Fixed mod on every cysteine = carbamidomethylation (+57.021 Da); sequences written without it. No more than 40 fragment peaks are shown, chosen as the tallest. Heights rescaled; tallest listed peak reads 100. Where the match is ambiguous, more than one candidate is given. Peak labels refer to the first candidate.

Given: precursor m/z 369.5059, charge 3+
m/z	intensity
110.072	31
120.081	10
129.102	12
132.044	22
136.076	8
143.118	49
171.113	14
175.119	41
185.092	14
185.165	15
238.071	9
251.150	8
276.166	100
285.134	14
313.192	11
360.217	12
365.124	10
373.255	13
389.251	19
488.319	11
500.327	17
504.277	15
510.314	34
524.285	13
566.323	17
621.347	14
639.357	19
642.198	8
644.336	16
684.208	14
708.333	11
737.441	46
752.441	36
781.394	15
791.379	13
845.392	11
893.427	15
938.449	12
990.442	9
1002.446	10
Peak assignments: y_1 +R at 175.119, y_2 +T at 276.166, y_3 +L at 389.251, y_4 +D at 504.277, y_6 +GM(ox) at 708.333, y_7 +H at 845.392, y_6-CH4SO at 644.336, y_7-CH4SO at 781.394, H immonium at 110.072, F immonium at 120.081
Proposed sequence: NFHGM(ox)DLTR
Confidence: 0.99
Modifications: oxidation on M5 | Source protein: Small ribosomal subunit protein eS1 (RPS3A, P61247) | Protein positions: 99-107 | Precursor neutral mass: 1105.496 Da

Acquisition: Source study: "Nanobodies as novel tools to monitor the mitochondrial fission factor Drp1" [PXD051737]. Organism(s): Homo sapiens. Nanotrap immunoprecipitation from Triton lysates, short SDS-PAGE, Coomassie, in-gel tryptic digestion; Easy-nLC 1200 C18 60 min gradient, Q Exactive HF positive mode top-7 HCD DDA; MaxQuant label-free quantification. Conditions of this sample: strain: U2OS; material: cell lysate pull-down (bound fraction); extract: nanotrap immunoprecipitation. Protein digestion was performed with trypsin. For these measurements the instrument was Q Exactive HF. Note that fragments of known charge are reported as if singly charged.